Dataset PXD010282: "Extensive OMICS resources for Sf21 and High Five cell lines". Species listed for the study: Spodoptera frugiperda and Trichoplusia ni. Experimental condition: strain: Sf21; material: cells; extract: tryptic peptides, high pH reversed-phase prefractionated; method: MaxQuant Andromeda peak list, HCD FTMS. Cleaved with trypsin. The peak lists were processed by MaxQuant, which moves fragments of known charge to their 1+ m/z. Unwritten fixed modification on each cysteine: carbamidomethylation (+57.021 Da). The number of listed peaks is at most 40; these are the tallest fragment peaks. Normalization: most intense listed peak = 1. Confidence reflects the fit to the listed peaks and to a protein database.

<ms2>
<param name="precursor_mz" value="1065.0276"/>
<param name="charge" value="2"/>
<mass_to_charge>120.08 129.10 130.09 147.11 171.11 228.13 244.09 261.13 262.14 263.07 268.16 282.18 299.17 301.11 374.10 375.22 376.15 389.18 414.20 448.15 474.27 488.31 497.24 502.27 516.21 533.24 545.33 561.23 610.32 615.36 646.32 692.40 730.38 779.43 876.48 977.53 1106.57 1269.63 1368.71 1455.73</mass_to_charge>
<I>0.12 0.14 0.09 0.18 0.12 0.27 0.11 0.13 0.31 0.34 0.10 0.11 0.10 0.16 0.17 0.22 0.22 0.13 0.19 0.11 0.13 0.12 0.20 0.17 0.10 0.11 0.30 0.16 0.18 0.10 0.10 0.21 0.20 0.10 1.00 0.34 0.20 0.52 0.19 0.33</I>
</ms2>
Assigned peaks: y1 +K (147.11), y2 +D (262.14), y3 +L (375.22), y4 +L (488.31), y5 +G (545.33), y6 +F (692.40), y7 +S (779.43), y8 +P (876.48), y9 +T (977.53), y10 +E (1106.57), y11 +Y (1269.63), y12 +V (1368.71), y13 +S (1455.73), b2 +LG (171.11), b3 +Q (299.17), b4 +D (414.20), b5 +M(ox) (561.23), y1-H2O (129.10), y1-NH3 (130.09), b5-CH4SO (497.24), b6-CH4SO (610.32), a5 (533.24), int QD (244.09), int M(ox)L (261.13), int DM(ox) (263.07), int GQD (301.11), int DM(ox)L (376.15), int PSFG (389.18), int GQDM(ox) (448.15), int PSFGL (502.27), int PSFGLL (615.36), imm F (120.08)
Proposed peptide: LGQDM(ox)LSVYETPSFGLLDK
Probability correct: 0.99
Modified residues: oxidation on M5
Molecular formula: C95H149N21O32S
Calculated monoisotopic mass: 2128.0398 Da
Mass error: +0.4 ppm
Intensity explained: 85%
Cleavages seen: 17 of 18
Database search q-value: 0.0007
Protein: Eukaryotic translation initiation factor 3 subunit B (LOC118264488, A0A2H1VIP1)
Position in protein: 318-336
Species: Spodoptera frugiperda
Precursor neutral mass: 2128.041 Da
Residues the ladder does not order: L1-G2